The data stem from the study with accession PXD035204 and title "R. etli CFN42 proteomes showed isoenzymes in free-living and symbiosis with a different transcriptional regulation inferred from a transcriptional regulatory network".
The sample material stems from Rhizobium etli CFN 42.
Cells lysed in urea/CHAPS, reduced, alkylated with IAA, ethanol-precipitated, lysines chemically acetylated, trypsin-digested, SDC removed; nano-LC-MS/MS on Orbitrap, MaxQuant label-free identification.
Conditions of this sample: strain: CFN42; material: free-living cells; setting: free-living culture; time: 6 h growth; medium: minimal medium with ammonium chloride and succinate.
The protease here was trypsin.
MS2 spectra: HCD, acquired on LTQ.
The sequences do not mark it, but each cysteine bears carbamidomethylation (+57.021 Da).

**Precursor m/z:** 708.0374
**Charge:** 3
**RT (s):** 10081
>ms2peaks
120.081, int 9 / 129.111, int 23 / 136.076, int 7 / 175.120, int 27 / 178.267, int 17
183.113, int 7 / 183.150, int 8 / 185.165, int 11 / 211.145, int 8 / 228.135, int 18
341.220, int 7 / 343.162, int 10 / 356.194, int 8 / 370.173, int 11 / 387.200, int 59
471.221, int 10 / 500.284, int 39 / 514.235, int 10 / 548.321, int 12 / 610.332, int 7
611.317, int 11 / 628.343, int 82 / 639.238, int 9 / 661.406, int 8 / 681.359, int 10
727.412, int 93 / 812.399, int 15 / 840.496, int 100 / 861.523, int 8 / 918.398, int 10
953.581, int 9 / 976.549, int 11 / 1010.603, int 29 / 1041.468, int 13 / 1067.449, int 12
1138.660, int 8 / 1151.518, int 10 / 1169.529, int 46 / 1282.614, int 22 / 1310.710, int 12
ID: GAVGADPLMGDGAGILVQIPDR
Confidence: secure
Formula: C91H152N26O30S
Theoretical neutral mass: 2121.0888 Da
Mass error: +0.7 ppm
Protein match: Glutamate synthase [NADPH] large chain (gltB, Q2K4B4)
Location: 77-98
Organism: Rhizobium etli
Fragment annotation: 175.120 [y1]; 387.200 [y3]; 500.284 [y4]; 628.343 [y5]; 727.412 [y6]; 840.496 [y7]; 953.581 [y8]; 1010.603 [y9]; 1138.660 [y11]; 1310.710 [y13]; 228.135 [b3]; 356.194 [b5]; 471.221 [b6]; 681.359 [b8]; 812.399 [b9]; 1041.468 [b12]; 1169.529 [b14]; 1282.614 [b15]; 370.173 [y3-NH3]; 610.332 [y5-H2O]; 611.317 [y5-NH3]; 1151.518 [b14-H2O]; 183.150 [internal PL-CO]; 211.145 [internal PL]; 341.220 [internal LVQ]; 343.162 [internal VGAD]; 514.235 [internal PLMGD]